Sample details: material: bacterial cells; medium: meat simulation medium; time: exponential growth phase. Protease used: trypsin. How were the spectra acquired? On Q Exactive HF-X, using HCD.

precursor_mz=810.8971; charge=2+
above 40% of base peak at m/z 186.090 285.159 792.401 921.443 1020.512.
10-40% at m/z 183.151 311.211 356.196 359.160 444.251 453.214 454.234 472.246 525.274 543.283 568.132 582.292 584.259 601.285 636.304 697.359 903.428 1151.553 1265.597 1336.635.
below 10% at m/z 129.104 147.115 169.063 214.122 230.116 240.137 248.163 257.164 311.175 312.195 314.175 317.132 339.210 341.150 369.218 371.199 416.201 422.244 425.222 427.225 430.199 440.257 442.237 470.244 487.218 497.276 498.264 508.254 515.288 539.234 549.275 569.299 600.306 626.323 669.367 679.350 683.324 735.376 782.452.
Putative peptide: ANVANMVEGVSN[Ammonia-loss]GFTK
Posterior probability: 0.70
Other candidates: anything else (confidence 0.30)
Ion assignments: y1-H2O (129.104); y1 (147.115); b2-NH3 (169.063); b2 (186.090); int. NV (214.122); y2 (248.163); a3 (257.164); b3 (285.159); int. ANM (317.132); int. GVSN[Ammonia-loss] (341.150); b4 (356.196); int. VANM (416.201); b5-NH3 (453.214); b5 (470.244); y5 (549.275); b6-NH3 (584.259); b6 (601.285); y6 (636.304); b7-NH3 (683.324); y7 (735.376); y8 (792.401); y9-H2O (903.428); y9 (921.443); y10 (1020.512); y11 (1151.553); y12 (1265.597); y13 (1336.635)